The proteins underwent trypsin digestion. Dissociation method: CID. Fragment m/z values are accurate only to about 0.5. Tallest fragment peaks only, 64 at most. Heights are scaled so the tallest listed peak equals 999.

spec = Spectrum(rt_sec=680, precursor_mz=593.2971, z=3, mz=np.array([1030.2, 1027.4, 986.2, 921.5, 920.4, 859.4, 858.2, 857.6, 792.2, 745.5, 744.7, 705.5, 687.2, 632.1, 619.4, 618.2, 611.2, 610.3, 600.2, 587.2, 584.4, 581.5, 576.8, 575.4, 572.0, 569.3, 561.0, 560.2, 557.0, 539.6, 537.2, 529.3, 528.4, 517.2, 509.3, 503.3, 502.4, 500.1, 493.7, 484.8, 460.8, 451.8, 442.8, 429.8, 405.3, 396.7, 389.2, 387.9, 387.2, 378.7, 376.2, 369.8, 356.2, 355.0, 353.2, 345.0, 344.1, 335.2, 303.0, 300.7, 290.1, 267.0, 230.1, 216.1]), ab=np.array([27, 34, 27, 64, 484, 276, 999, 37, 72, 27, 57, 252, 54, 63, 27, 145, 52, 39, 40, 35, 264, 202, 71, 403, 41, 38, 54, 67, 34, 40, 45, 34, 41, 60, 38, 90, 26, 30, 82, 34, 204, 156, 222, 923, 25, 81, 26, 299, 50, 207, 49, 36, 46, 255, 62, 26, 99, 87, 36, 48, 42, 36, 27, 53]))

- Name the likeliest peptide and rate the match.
  [+229.1629]-TVSTSSQPEENVDR
P(correct): 0.99

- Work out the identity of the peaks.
  290.1 [y2]; 389.2 [y3]; 503.3 [y4]; 632.1 [y5]; 858.2 [y7]; 429.8 [y7++]; 986.2 [y8]; 493.7 [y8++]; 537.2 [y9++]; 517.2 [b3]; 618.2 [b4]; 705.5 [b5]; 792.2 [b6]; 396.7 [b6++]; 920.4 [b7]; 460.8 [b7++]; 509.3 [b8++]; 600.2 [b4-H2O]; 687.2 [b5-H2O]; 451.8 [b7-H2O++]; 303.0 [a1]; 619.4 [b4 isotope]; 859.4 [y7 isotope]; 921.5 [b7 isotope]

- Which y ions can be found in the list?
  y2, y3, y4, y5, y7, y8 and y9.

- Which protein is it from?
  Tyrosine-protein kinase ABL2 (ABL2, P42684), residues 815 to 828.

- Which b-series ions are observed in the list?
  b3, b4, b5, b6, b7 and b8.